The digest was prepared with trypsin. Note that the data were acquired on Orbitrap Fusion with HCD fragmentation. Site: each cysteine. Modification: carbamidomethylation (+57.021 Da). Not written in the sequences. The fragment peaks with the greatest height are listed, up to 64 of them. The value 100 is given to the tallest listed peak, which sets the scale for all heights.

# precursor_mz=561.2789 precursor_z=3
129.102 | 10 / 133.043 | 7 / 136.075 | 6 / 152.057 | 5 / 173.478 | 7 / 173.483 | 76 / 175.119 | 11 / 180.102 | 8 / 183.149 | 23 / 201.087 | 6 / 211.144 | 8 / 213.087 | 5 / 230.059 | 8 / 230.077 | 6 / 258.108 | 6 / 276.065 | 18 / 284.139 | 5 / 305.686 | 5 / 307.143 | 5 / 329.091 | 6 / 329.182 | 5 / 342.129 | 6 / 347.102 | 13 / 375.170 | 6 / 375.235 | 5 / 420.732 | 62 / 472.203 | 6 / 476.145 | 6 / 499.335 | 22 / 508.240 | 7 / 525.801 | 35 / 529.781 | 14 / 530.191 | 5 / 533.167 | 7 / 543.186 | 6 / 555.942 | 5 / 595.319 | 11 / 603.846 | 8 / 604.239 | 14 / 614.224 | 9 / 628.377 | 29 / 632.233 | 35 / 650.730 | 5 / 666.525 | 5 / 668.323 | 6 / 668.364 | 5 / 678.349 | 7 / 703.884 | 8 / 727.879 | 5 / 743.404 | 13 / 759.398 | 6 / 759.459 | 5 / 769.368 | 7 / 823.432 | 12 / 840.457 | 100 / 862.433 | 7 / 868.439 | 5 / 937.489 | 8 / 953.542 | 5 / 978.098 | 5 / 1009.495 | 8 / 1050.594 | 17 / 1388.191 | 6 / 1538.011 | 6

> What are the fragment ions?
175.12,y1 +R
499.34,y4 +PVK
628.38,y5 +E
743.40,y6 +D
840.46,y7 +P
420.73,y7^2
953.54,y8 +L
1050.59,y9 +P
525.80,y9^2
603.85,y11^2 +GV
668.36,y12^2 +E
703.88,y13^2 +A
276.07,b2 +CD
347.10,b3 +A
476.15,b4 +E
533.17,b5 +G
632.23,b6 +V
305.69,y5-H2O^2
823.43,y7-NH3
329.09,b3-H2O
614.22,b6-H2O
133.04,a1
604.24,a6
183.15,PL-CO internal
201.09,AE internal
211.14,PL internal
213.09,PD internal
258.11,AEG internal
342.13,PDE internal

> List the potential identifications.
CDAEGVPLPDEPVKR
Conf.: near certain, 99%

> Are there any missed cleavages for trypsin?
Missed after K14; count 1.